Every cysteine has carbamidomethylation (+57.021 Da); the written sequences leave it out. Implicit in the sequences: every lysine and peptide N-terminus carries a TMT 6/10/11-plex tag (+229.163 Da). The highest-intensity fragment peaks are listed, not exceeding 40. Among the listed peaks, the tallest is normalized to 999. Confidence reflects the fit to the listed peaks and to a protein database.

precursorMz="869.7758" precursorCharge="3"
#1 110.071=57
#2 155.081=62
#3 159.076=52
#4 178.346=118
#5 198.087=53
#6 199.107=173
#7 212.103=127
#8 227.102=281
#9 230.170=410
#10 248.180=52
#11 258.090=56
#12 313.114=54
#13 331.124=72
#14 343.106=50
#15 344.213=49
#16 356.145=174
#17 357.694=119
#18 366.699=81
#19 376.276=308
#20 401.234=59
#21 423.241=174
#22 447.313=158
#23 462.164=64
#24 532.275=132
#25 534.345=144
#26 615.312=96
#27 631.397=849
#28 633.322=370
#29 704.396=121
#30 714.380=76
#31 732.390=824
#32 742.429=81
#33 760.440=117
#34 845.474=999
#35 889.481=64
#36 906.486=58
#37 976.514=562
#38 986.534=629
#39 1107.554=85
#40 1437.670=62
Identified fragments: 376.276: y1 +K, 447.313: y2 +A, 534.345: y3 +S, 631.397: y4 +P, 760.440: y5 +E, 889.481: y6 +E, 986.534: y7 +P, 344.213: b1 +N, 401.234: b2 +G, 532.275: b3 +M, 633.322: b4 +T, 732.390: b5 +V, 845.474: b6 +L, 976.514: b7 +M, 1107.554: b8 +M, 1437.670: b12, 742.429: y5-H2O, 615.312: b4-H2O, 714.380: b5-H2O, 704.396: a5, 159.076: internal SA, 199.107: internal PE-CO, 227.102: internal PE, 331.124: internal GSAD, 356.145: internal PEE, 230.170: whole tag
Sequence: NGMTVLMMGSADALPEEPSAK (99%)
Modified residues: only the fixed ones
Chemical formula: C105[13C]8H189N25[15N]2O36S3
Calculated monoisotopic mass: 2606.3160 Da
Precursor error: -4.0 ppm
Intensity explained: 86%
Backbone bonds with an ion: 16 of 20
Protein: Ubiquitin carboxyl-terminal hydrolase 14 (Usp14, Q9JMA1)
Residues: 65-85
Protein's organism: Mus musculus

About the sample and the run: Species listed for the study: Homo sapiens and Mus musculus. Sample conditions: material: patient-derived xenograft tumor; clinical group: ER-positive breast cancer; fraction: 04. Digestion: trypsin. Which instrument and fragmentation? LTQ Orbitrap and HCD.